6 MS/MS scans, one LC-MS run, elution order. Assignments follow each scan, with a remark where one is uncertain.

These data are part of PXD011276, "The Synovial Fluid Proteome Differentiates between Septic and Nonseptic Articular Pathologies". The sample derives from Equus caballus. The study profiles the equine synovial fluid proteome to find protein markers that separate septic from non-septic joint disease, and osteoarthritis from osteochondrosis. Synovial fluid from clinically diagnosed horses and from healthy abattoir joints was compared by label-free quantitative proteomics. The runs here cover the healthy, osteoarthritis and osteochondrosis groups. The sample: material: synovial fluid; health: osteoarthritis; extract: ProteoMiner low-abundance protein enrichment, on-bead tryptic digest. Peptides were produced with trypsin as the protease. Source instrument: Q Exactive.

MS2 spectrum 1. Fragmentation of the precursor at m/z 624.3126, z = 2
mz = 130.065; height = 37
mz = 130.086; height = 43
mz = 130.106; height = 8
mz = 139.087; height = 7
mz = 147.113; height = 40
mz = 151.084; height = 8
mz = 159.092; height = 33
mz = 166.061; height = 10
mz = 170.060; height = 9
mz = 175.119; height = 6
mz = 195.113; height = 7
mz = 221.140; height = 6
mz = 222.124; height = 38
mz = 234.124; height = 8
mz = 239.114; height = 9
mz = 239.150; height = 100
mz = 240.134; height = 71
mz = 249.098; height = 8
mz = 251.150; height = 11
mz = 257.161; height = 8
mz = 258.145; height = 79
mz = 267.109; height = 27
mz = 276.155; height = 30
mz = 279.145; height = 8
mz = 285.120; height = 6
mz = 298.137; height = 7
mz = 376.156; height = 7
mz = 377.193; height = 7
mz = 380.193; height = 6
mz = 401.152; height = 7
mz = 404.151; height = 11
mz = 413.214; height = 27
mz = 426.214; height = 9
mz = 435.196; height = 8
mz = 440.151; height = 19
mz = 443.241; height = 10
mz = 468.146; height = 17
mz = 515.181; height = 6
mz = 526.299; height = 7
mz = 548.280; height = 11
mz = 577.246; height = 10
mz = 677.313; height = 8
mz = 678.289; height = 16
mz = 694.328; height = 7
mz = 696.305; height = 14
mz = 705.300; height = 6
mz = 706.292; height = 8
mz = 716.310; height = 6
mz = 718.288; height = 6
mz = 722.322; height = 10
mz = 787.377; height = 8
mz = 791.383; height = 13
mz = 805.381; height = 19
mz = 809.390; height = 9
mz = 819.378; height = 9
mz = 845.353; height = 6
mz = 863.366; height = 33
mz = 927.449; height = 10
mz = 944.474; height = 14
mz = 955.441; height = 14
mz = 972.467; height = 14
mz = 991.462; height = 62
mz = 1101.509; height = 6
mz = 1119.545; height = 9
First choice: QKWQELHEK with a sodium ion in place of a proton (+21.982 Da) (unlocalised), probability 90%
Fragment annotation:
mz = 130.065; height = 37; assignment = ?
mz = 130.086; height = 43; assignment = y1-NH3
mz = 130.106; height = 8; assignment = ?
mz = 139.087; height = 7; assignment = ?
mz = 147.113; height = 40; assignment = y1
mz = 151.084; height = 8; assignment = ?
mz = 159.092; height = 33; assignment = imm. W
mz = 166.061; height = 10; assignment = ?
mz = 170.060; height = 9; assignment = ?
mz = 175.119; height = 6; assignment = ?
mz = 195.113; height = 7; assignment = ?
mz = 221.140; height = 6; assignment = ?
mz = 222.124; height = 38; assignment = ?
mz = 234.124; height = 8; assignment = ?
mz = 239.114; height = 9; assignment = int(HE-CO)
mz = 239.150; height = 100; assignment = b2-H2O
mz = 240.134; height = 71; assignment = b2-NH3
mz = 249.098; height = 8; assignment = int(HE-H2O)
mz = 251.150; height = 11; assignment = int(LH)
mz = 257.161; height = 8; assignment = b2
mz = 258.145; height = 79; assignment = y2-H2O
mz = 267.109; height = 27; assignment = int(HE)
mz = 276.155; height = 30; assignment = y2
mz = 279.145; height = 8; assignment = ?
mz = 285.120; height = 6; assignment = ?
mz = 298.137; height = 7; assignment = ?
mz = 376.156; height = 7; assignment = ?
mz = 377.193; height = 7; assignment = ?
mz = 380.193; height = 6; assignment = int(LHE)
mz = 401.152; height = 7; assignment = ?
mz = 404.151; height = 11; assignment = ?
mz = 413.214; height = 27; assignment = y3
mz = 426.214; height = 9; assignment = b3-NH3
mz = 435.196; height = 8; assignment = ?
mz = 440.151; height = 19; assignment = ?
mz = 443.241; height = 10; assignment = b3
mz = 468.146; height = 17; assignment = ?
mz = 515.181; height = 6; assignment = ?
mz = 526.299; height = 7; assignment = y4
mz = 548.280; height = 11; assignment = ?
mz = 577.246; height = 10; assignment = ?
mz = 677.313; height = 8; assignment = ?
mz = 678.289; height = 16; assignment = ?
mz = 694.328; height = 7; assignment = a5
mz = 696.305; height = 14; assignment = ?
mz = 705.300; height = 6; assignment = b5-NH3
mz = 706.292; height = 8; assignment = ?
mz = 716.310; height = 6; assignment = ?
mz = 718.288; height = 6; assignment = ?
mz = 722.322; height = 10; assignment = b5
mz = 787.377; height = 8; assignment = y6-H2O
mz = 791.383; height = 13; assignment = ?
mz = 805.381; height = 19; assignment = y6
mz = 809.390; height = 9; assignment = ?
mz = 819.378; height = 9; assignment = ?
mz = 845.353; height = 6; assignment = ?
mz = 863.366; height = 33; assignment = ?
mz = 927.449; height = 10; assignment = ?
mz = 944.474; height = 14; assignment = a7
mz = 955.441; height = 14; assignment = b7-NH3
mz = 972.467; height = 14; assignment = b7
mz = 991.462; height = 62; assignment = y7
mz = 1101.509; height = 6; assignment = b8
mz = 1119.545; height = 9; assignment = ?

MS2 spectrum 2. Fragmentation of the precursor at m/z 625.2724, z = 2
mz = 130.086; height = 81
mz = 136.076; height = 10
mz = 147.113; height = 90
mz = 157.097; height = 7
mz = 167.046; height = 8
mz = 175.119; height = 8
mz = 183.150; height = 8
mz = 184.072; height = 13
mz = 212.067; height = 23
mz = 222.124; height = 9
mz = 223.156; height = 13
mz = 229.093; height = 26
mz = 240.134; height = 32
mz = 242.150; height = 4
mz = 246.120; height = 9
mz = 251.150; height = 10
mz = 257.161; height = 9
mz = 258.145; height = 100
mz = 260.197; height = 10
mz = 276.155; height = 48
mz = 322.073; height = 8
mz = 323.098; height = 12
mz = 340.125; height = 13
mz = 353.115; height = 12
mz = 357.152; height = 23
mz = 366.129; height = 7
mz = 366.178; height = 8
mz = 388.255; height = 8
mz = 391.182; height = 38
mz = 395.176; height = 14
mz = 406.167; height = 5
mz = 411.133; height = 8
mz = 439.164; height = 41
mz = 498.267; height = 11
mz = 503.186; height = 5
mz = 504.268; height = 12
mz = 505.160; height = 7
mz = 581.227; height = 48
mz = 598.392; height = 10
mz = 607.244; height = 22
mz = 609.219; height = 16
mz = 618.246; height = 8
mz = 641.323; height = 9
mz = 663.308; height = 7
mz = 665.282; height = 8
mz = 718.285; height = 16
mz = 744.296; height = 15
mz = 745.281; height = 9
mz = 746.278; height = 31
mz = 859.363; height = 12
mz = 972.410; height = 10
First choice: NNQIDHIDEK, carrying an aluminium ion in place of three protons (+23.958 Da) at an undetermined site, probability 90%
Fragment annotation:
mz = 130.086; height = 81; assignment = y1-NH3
mz = 136.076; height = 10; assignment = ?
mz = 147.113; height = 90; assignment = y1
mz = 157.097; height = 7; assignment = ?
mz = 167.046; height = 8; assignment = ?
mz = 175.119; height = 8; assignment = ?
mz = 183.150; height = 8; assignment = ?
mz = 184.072; height = 13; assignment = ?
mz = 212.067; height = 23; assignment = b2-NH3
mz = 222.124; height = 9; assignment = ?
mz = 223.156; height = 13; assignment = int(HI-CO)
mz = 229.093; height = 26; assignment = b2
mz = 240.134; height = 32; assignment = ?
mz = 242.150; height = 4; assignment = int(QI)
mz = 246.120; height = 9; assignment = ?
mz = 251.150; height = 10; assignment = int(HI)
mz = 257.161; height = 9; assignment = ?
mz = 258.145; height = 100; assignment = y2-H2O
mz = 260.197; height = 10; assignment = ?
mz = 276.155; height = 48; assignment = y2
mz = 322.073; height = 8; assignment = ?
mz = 323.098; height = 12; assignment = ?
mz = 340.125; height = 13; assignment = b3-NH3
mz = 353.115; height = 12; assignment = ?
mz = 357.152; height = 23; assignment = b3
mz = 366.129; height = 7; assignment = ?
mz = 366.178; height = 8; assignment = int(HID)
mz = 388.255; height = 8; assignment = ?
mz = 391.182; height = 38; assignment = y3
mz = 395.176; height = 14; assignment = ?
mz = 406.167; height = 5; assignment = ?
mz = 411.133; height = 8; assignment = ?
mz = 439.164; height = 41; assignment = ?
mz = 498.267; height = 11; assignment = ?
mz = 503.186; height = 5; assignment = ?
mz = 504.268; height = 12; assignment = y4
mz = 505.160; height = 7; assignment = int(D[Cation:Al]HID)
mz = 581.227; height = 48; assignment = a5
mz = 598.392; height = 10; assignment = ?
mz = 607.244; height = 22; assignment = ?
mz = 609.219; height = 16; assignment = b5
mz = 618.246; height = 8; assignment = ?
mz = 641.323; height = 9; assignment = y5
mz = 663.308; height = 7; assignment = ?
mz = 665.282; height = 8; assignment = ?
mz = 718.285; height = 16; assignment = a6
mz = 744.296; height = 15; assignment = ?
mz = 745.281; height = 9; assignment = ?
mz = 746.278; height = 31; assignment = b6
mz = 859.363; height = 12; assignment = b7
mz = 972.410; height = 10; assignment = ?

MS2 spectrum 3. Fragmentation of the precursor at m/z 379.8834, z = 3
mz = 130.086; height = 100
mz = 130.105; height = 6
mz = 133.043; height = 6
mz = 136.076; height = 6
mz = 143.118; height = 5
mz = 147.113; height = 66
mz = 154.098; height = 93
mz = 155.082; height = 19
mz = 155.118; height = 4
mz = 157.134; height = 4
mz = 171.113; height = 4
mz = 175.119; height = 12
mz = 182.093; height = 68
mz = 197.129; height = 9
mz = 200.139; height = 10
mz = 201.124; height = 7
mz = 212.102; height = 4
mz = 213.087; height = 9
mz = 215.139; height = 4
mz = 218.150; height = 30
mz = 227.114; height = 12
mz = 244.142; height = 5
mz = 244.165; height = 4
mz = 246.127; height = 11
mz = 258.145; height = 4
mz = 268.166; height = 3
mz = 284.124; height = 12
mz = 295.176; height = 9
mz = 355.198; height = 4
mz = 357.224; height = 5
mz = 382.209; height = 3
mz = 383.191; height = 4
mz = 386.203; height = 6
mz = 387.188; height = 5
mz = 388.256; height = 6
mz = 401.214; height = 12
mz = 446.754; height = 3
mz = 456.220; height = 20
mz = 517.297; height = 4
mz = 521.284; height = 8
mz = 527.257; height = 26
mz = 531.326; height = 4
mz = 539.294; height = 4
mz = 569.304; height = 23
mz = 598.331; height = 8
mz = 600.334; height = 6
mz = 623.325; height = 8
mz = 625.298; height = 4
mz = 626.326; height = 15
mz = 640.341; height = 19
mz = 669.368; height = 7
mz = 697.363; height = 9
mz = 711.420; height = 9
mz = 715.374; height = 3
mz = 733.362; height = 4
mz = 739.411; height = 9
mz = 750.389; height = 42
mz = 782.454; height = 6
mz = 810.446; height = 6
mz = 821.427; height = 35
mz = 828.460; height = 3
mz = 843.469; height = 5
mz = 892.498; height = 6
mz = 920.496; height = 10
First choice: QAIS[Dehydrated]RPDAVAK, probability 40%
Fragment annotation:
mz = 130.086; height = 100; assignment = y1-NH3
mz = 130.105; height = 6; assignment = ?
mz = 133.043; height = 6; assignment = ?
mz = 136.076; height = 6; assignment = ?
mz = 143.118; height = 5; assignment = int(AV-CO)
mz = 147.113; height = 66; assignment = y1
mz = 154.098; height = 93; assignment = ?
mz = 155.082; height = 19; assignment = ?
mz = 155.118; height = 4; assignment = ?
mz = 157.134; height = 4; assignment = ?
mz = 171.113; height = 4; assignment = int(AV)
mz = 175.119; height = 12; assignment = ?
mz = 182.093; height = 68; assignment = b2-H2O
mz = 197.129; height = 9; assignment = ?
mz = 200.139; height = 10; assignment = y2-H2O
mz = 201.124; height = 7; assignment = y2-NH3
mz = 212.102; height = 4; assignment = ?
mz = 213.087; height = 9; assignment = int(PD)
mz = 215.139; height = 4; assignment = ?
mz = 218.150; height = 30; assignment = y2
mz = 227.114; height = 12; assignment = ?
mz = 244.142; height = 5; assignment = ?
mz = 244.165; height = 4; assignment = ?
mz = 246.127; height = 11; assignment = ?
mz = 258.145; height = 4; assignment = ?
mz = 268.166; height = 3; assignment = ?
mz = 284.124; height = 12; assignment = int(PDA)
mz = 295.176; height = 9; assignment = b3-H2O
mz = 355.198; height = 4; assignment = ?
mz = 357.224; height = 5; assignment = ?
mz = 382.209; height = 3; assignment = b4
mz = 383.191; height = 4; assignment = int(PDAV)
mz = 386.203; height = 6; assignment = ?
mz = 387.188; height = 5; assignment = ?
mz = 388.256; height = 6; assignment = y4
mz = 401.214; height = 12; assignment = ?
mz = 446.754; height = 3; assignment = ?
mz = 456.220; height = 20; assignment = ?
mz = 517.297; height = 4; assignment = ?
mz = 521.284; height = 8; assignment = b5-NH3
mz = 527.257; height = 26; assignment = ?
mz = 531.326; height = 4; assignment = ?
mz = 539.294; height = 4; assignment = ?
mz = 569.304; height = 23; assignment = ?
mz = 598.331; height = 8; assignment = ?
mz = 600.334; height = 6; assignment = y6
mz = 623.325; height = 8; assignment = ?
mz = 625.298; height = 4; assignment = ?
mz = 626.326; height = 15; assignment = ?
mz = 640.341; height = 19; assignment = ?
mz = 669.368; height = 7; assignment = ?
mz = 697.363; height = 9; assignment = ?
mz = 711.420; height = 9; assignment = ?
mz = 715.374; height = 3; assignment = ?
mz = 733.362; height = 4; assignment = b7-NH3
mz = 739.411; height = 9; assignment = y7-NH3
mz = 750.389; height = 42; assignment = b7
mz = 782.454; height = 6; assignment = ?
mz = 810.446; height = 6; assignment = ?
mz = 821.427; height = 35; assignment = b8
mz = 828.460; height = 3; assignment = ?
mz = 843.469; height = 5; assignment = ?
mz = 892.498; height = 6; assignment = a9
mz = 920.496; height = 10; assignment = b9

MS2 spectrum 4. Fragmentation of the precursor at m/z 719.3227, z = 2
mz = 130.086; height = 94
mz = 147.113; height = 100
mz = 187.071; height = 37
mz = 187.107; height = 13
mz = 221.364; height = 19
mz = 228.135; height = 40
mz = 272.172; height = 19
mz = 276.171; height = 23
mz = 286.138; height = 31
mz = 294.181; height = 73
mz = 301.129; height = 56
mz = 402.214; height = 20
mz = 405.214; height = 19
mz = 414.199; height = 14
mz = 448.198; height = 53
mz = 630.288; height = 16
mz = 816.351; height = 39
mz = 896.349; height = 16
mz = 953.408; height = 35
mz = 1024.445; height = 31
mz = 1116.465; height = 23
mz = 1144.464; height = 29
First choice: ADVQAHGEGQEFK with a sodium ion in place of a proton (+21.982 Da); the site is not settled, probability 90%
Fragment annotation:
mz = 130.086; height = 94; assignment = y1-NH3
mz = 147.113; height = 100; assignment = y1
mz = 187.071; height = 37; assignment = b2
mz = 187.107; height = 13; assignment = ?
mz = 221.364; height = 19; assignment = ?
mz = 228.135; height = 40; assignment = int(VQ)
mz = 272.172; height = 19; assignment = ?
mz = 276.171; height = 23; assignment = y2-H2O
mz = 286.138; height = 31; assignment = b3
mz = 294.181; height = 73; assignment = y2
mz = 301.129; height = 56; assignment = ?
mz = 402.214; height = 20; assignment = ?
mz = 405.214; height = 19; assignment = ?
mz = 414.199; height = 14; assignment = b4
mz = 448.198; height = 53; assignment = ?
mz = 630.288; height = 16; assignment = y5
mz = 816.351; height = 39; assignment = y7
mz = 896.349; height = 16; assignment = ?
mz = 953.408; height = 35; assignment = y8
mz = 1024.445; height = 31; assignment = y9
mz = 1116.465; height = 23; assignment = a11
mz = 1144.464; height = 29; assignment = b11

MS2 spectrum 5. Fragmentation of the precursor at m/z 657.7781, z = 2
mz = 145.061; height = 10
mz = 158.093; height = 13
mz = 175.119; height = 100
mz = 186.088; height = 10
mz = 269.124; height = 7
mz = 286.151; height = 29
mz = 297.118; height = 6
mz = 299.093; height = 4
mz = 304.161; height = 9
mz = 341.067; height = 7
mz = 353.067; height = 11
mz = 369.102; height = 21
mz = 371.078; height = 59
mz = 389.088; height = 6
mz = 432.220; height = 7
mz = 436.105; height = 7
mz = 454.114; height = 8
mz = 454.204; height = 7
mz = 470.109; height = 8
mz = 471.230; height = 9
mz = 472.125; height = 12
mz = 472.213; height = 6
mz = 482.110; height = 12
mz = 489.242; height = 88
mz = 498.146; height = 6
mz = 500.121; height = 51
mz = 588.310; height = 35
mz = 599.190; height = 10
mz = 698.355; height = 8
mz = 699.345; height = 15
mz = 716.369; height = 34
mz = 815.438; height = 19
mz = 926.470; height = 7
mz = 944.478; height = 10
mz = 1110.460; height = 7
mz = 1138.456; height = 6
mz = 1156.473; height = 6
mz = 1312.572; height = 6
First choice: SGSDEVQVGQER with an aluminium ion in place of three protons (+23.958 Da); the site is not settled, probability 90%
Fragment annotation:
mz = 145.061; height = 10; assignment = b2
mz = 158.093; height = 13; assignment = y1-NH3
mz = 175.119; height = 100; assignment = y1
mz = 186.088; height = 10; assignment = int(GQ)
mz = 269.124; height = 7; assignment = ?
mz = 286.151; height = 29; assignment = y2-H2O
mz = 297.118; height = 6; assignment = ?
mz = 299.093; height = 4; assignment = ?
mz = 304.161; height = 9; assignment = y2
mz = 341.067; height = 7; assignment = ?
mz = 353.067; height = 11; assignment = b4-H2O
mz = 369.102; height = 21; assignment = ?
mz = 371.078; height = 59; assignment = b4
mz = 389.088; height = 6; assignment = ?
mz = 432.220; height = 7; assignment = y3
mz = 436.105; height = 7; assignment = ?
mz = 454.114; height = 8; assignment = ?
mz = 454.204; height = 7; assignment = ?
mz = 470.109; height = 8; assignment = ?
mz = 471.230; height = 9; assignment = y4-H2O
mz = 472.125; height = 12; assignment = a5
mz = 472.213; height = 6; assignment = y4-NH3
mz = 482.110; height = 12; assignment = b5-H2O
mz = 489.242; height = 88; assignment = y4
mz = 498.146; height = 6; assignment = ?
mz = 500.121; height = 51; assignment = b5
mz = 588.310; height = 35; assignment = y5
mz = 599.190; height = 10; assignment = b6
mz = 698.355; height = 8; assignment = y6-H2O
mz = 699.345; height = 15; assignment = y6-NH3
mz = 716.369; height = 34; assignment = y6
mz = 815.438; height = 19; assignment = y7
mz = 926.470; height = 7; assignment = y8-H2O
mz = 944.478; height = 10; assignment = y8
mz = 1110.460; height = 7; assignment = ?
mz = 1138.456; height = 6; assignment = ?
mz = 1156.473; height = 6; assignment = ?
mz = 1312.572; height = 6; assignment = ?

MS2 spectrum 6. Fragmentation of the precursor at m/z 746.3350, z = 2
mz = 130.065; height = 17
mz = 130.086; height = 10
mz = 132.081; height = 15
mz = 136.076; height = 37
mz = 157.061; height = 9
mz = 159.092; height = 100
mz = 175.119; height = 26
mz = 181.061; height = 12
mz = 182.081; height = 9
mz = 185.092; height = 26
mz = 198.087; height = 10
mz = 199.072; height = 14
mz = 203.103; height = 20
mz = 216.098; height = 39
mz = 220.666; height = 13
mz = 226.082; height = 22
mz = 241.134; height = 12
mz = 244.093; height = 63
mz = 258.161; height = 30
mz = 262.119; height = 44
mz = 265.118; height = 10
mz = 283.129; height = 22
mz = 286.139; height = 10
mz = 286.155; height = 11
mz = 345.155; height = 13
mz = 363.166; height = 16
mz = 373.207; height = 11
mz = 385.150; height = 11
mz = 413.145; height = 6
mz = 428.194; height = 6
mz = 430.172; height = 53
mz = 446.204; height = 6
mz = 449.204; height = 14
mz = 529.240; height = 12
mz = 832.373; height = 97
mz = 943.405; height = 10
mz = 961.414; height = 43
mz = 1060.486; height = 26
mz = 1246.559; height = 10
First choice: NEWVEPAQC[Carbamidomethyl]GGSR with an M+2 precursor, probability 90%
Fragment annotation:
mz = 130.065; height = 17; assignment = ?
mz = 130.086; height = 10; assignment = ?
mz = 132.081; height = 15; assignment = ?
mz = 136.076; height = 37; assignment = ?
mz = 157.061; height = 9; assignment = ?
mz = 159.092; height = 100; assignment = imm. W
mz = 175.119; height = 26; assignment = y1
mz = 181.061; height = 12; assignment = ?
mz = 182.081; height = 9; assignment = ?
mz = 185.092; height = 26; assignment = ?
mz = 198.087; height = 10; assignment = ?
mz = 199.072; height = 14; assignment = ?
mz = 203.103; height = 20; assignment = ?
mz = 216.098; height = 39; assignment = a2
mz = 220.666; height = 13; assignment = ?
mz = 226.082; height = 22; assignment = b2-H2O
mz = 241.134; height = 12; assignment = ?
mz = 244.093; height = 63; assignment = b2
mz = 258.161; height = 30; assignment = int(WV-CO)
mz = 262.119; height = 44; assignment = ?
mz = 265.118; height = 10; assignment = ?
mz = 283.129; height = 22; assignment = ?
mz = 286.139; height = 10; assignment = ?
mz = 286.155; height = 11; assignment = int(WV)
mz = 345.155; height = 13; assignment = ?
mz = 363.166; height = 16; assignment = ?
mz = 373.207; height = 11; assignment = ?
mz = 385.150; height = 11; assignment = ?
mz = 413.145; height = 6; assignment = b3-NH3
mz = 428.194; height = 6; assignment = ?
mz = 430.172; height = 53; assignment = b3
mz = 446.204; height = 6; assignment = ?
mz = 449.204; height = 14; assignment = ?
mz = 529.240; height = 12; assignment = b4
mz = 832.373; height = 97; assignment = y8
mz = 943.405; height = 10; assignment = y9-H2O
mz = 961.414; height = 43; assignment = y9
mz = 1060.486; height = 26; assignment = y10
mz = 1246.559; height = 10; assignment = y11